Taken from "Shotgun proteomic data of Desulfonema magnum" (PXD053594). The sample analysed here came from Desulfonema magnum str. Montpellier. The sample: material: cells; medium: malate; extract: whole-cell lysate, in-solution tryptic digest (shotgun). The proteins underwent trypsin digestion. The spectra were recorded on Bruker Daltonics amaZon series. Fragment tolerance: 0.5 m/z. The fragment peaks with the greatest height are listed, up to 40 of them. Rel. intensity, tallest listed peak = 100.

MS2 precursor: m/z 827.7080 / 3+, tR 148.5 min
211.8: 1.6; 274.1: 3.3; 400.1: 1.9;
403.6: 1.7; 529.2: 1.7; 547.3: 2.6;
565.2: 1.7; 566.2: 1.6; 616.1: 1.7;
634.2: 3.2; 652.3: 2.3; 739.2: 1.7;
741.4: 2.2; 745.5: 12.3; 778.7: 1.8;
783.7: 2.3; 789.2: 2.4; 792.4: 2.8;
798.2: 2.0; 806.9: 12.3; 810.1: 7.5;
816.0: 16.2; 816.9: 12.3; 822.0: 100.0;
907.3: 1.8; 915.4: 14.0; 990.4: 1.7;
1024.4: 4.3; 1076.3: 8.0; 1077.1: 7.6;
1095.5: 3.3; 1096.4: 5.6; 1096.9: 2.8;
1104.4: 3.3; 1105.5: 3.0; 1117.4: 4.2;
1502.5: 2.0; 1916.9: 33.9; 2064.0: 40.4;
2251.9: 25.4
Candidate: DNTSFSYTFDEIATDHTFDVR, 0.90
Mods: none
Calculated monoisotopic mass: 2480.0768 Da
Precursor mass error: +10.2 ppm
Backbone bonds with an ion: 7 of 20
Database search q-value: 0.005
Neutral mass: 2480.102 Da
Stretches of unproven order: D1-N2, Y7-A13, T14-D19, V20-R21
Peak assignments: 274.1 y2; 547.3 b5-H2O; 565.2 b5; 634.2 b6-H2O; 745.5 y19-H2O(3+); 798.2 b7-NH3; 822.0 parent-H2O(3+); 915.4 y15(2+); 990.4 y8; 1076.3 y18(2+); 1095.5 b19-H2O(2+); 1104.4 b19(2+); 1117.4 y19-H2O(2+); 1916.9 y16; 2064.0 y17; 2251.9 y19